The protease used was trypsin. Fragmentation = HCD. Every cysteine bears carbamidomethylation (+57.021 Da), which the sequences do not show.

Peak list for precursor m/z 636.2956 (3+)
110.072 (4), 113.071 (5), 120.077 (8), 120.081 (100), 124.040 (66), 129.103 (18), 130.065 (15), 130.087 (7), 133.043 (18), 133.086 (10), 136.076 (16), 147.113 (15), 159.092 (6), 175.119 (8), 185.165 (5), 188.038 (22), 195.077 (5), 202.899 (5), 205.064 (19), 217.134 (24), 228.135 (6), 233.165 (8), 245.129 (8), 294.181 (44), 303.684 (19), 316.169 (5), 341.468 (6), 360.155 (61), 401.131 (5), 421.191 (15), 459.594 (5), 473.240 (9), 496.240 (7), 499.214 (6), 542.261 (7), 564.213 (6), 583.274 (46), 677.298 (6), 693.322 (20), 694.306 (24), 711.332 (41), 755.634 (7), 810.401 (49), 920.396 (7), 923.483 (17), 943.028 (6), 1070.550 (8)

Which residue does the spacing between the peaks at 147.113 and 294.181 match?
The gap comes to 147.068. The residue that fits is phenylalanine (F), residue mass 147.068.

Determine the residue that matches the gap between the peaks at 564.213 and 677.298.
The difference is 113.085, which corresponds to leucine or isoleucine (L/I), residue mass 113.084.

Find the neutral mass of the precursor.
Neutral mass: 1905.865 Da; formula: (m/z − 1.00728) × 3.

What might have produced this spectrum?
GM[+15.9949]PFDLCFLVQSSDFK (near certain)

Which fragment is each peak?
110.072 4 none
113.071 5 none
120.077 8 none
120.081 100 imm(F)
124.040 66 none
129.103 18 y1-H2O
130.065 15 none
130.087 7 y1-NH3
133.043 18 imm(C(cam))
133.086 10 none
136.076 16 none
147.113 15 y1
159.092 6 none
175.119 8 none
185.165 5 none
188.038 22 none
195.077 5 none
202.899 5 none
205.064 19 b2
217.134 24 internal PF-CO
228.135 6 internal VQ
233.165 8 none
245.129 8 internal PF
294.181 44 y2
303.684 19 none
316.169 5 none
341.468 6 none
360.155 61 internal PFD
401.131 5 none
421.191 15 internal LCF
459.594 5 none
473.240 9 internal PFDL
496.240 7 y4
499.214 6 none
542.261 7 none
564.213 6 b5
583.274 46 y5
677.298 6 b6
693.322 20 y6-H2O
694.306 24 y6-NH3
711.332 41 y6
755.634 7 none
810.401 49 y7
920.396 7 b8-CH4SO
923.483 17 y8
943.028 6 none
1070.550 8 y9

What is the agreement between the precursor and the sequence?
From the calculated m/z, 636.2953, an error of +0.5 ppm follows.

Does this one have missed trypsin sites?
Missed sites: 0.

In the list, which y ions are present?
y1, y2, y4, y5, y6, y7, y8 and y9.

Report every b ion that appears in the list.
b2, b5 and b6.